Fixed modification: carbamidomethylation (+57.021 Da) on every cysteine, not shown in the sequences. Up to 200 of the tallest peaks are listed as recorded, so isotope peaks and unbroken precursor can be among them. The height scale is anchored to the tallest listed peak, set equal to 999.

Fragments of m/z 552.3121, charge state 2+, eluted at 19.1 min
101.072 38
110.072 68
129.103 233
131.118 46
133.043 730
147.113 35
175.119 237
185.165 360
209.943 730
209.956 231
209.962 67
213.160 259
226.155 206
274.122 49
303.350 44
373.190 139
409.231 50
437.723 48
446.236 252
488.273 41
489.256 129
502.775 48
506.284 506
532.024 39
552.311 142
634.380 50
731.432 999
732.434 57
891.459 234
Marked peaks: 175.119 is y1 +R, 409.231 is y3 +PH, 506.284 is y4 +P, 634.380 is y5 +K, 731.432 is y6 +P, 891.459 is y7 +C, 446.236 is y7++, 502.775 is y8++ +L, 213.160 is b2 +VL, 373.190 is b3 +C, 488.273 is y4-H2O, 489.256 is y4-NH3, 437.723 is y7-NH3++, 185.165 is a2, 552.311 is precursor++, 226.155 is int PK, 274.122 is int LC, 110.072 is immonium H, 133.043 is immonium C(cam), 732.434 is y6 M+1
Hits: {"VLCPKPPHR": "99%"}
PTMs: only the fixed ones
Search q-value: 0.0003
Order taken from the database: P7-H8

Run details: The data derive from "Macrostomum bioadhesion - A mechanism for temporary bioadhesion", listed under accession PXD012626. The sample originates from Macrostomum lignano. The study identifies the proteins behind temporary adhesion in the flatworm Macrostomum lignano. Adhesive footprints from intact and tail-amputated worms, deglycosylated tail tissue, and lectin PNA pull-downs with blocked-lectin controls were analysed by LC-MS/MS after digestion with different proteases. Experimental condition: strain: DV1; material: tail tissue; extract: deglycosylated. Peptides were generated by digestion with trypsin. The instrument in this experiment was Q Exactive; ions were fragmented by HCD.